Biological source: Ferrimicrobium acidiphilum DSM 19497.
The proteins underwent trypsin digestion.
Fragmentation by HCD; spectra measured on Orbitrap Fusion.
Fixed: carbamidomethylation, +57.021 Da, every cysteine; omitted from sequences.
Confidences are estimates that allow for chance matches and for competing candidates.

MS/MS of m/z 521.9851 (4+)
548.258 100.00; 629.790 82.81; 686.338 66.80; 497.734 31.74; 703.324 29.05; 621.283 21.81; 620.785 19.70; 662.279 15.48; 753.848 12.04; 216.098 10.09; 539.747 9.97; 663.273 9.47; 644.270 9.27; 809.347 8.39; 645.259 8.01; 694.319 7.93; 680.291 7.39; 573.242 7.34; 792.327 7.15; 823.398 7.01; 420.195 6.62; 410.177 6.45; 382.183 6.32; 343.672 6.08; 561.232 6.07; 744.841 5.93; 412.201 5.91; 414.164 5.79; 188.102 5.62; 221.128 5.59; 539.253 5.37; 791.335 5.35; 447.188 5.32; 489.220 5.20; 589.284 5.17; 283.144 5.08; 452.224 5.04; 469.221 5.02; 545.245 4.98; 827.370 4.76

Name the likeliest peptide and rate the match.
#1 NTESFTFYTGNHPHNYR: firm

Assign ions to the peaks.
a2 at 188.102; b2 at 216.098; y5²⁺ at 343.672; internal TGNH at 410.177; y6²⁺ at 412.201; b4-H2O at 414.164; y10³⁺ at 420.195; y3 at 452.224; y7²⁺ at 469.221; y8-NH3²⁺ at 489.220; y8²⁺ at 497.734; y9-H2O²⁺ at 539.253; y9-NH3²⁺ at 539.747; b14³⁺ at 545.245; y9²⁺ at 548.258; b5-H2O at 561.232; y4 at 589.284; y10-H2O²⁺ at 620.785; y10-NH3²⁺ at 621.283; y10²⁺ at 629.790; b6-H2O at 662.279; b6 at 680.291; y5 at 686.338; y11-H2O²⁺ at 694.319; y11²⁺ at 703.324; y12-H2O²⁺ at 744.841; y12²⁺ at 753.848; b7-H2O at 809.347; y6 at 823.398